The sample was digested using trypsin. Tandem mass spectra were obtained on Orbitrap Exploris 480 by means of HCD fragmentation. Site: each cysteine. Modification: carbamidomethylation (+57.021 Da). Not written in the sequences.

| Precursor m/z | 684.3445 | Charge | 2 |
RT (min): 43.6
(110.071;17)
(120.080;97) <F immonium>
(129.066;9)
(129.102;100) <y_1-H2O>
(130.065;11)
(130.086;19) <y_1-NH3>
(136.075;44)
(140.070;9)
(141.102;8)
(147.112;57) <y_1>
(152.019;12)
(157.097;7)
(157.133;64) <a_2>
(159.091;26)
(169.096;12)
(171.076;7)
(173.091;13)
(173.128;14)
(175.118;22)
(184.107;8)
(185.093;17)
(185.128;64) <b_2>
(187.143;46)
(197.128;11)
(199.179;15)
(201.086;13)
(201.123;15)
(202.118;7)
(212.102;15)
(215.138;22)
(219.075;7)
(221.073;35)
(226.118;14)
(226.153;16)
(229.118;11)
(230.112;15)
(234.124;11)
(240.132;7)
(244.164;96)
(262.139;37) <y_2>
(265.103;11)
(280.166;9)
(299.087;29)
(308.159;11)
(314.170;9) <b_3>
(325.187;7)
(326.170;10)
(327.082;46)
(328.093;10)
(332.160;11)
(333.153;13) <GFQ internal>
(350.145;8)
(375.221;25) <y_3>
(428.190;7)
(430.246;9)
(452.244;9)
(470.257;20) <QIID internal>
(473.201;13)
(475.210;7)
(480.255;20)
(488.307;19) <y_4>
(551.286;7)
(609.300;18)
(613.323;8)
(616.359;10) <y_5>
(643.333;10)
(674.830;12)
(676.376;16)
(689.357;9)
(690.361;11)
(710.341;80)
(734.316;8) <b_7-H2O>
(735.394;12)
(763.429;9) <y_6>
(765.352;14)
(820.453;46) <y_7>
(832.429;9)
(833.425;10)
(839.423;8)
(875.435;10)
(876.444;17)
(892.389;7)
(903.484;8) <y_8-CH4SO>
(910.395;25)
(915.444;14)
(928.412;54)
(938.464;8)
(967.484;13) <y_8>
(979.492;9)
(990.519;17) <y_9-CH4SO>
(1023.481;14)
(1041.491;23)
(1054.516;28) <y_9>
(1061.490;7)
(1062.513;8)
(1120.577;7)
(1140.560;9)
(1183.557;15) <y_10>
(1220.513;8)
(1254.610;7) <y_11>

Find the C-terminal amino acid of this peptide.
It is lysine (K).

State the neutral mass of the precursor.
Multiplying (m/z − 1.00728) by 2 gives a neutral mass of 1366.674 Da.

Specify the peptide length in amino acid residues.
Residue count: 12.

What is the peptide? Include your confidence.
LAESM[+15.9949]GFQIIDK
Match probability: 99%

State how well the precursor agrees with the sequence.
Computed m/z 684.3474, giving -4.2 ppm error.

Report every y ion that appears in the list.
y1, y2, y3, y4, y5, y6, y7, y8, y9, y10 and y11.

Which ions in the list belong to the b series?
b2 and b3.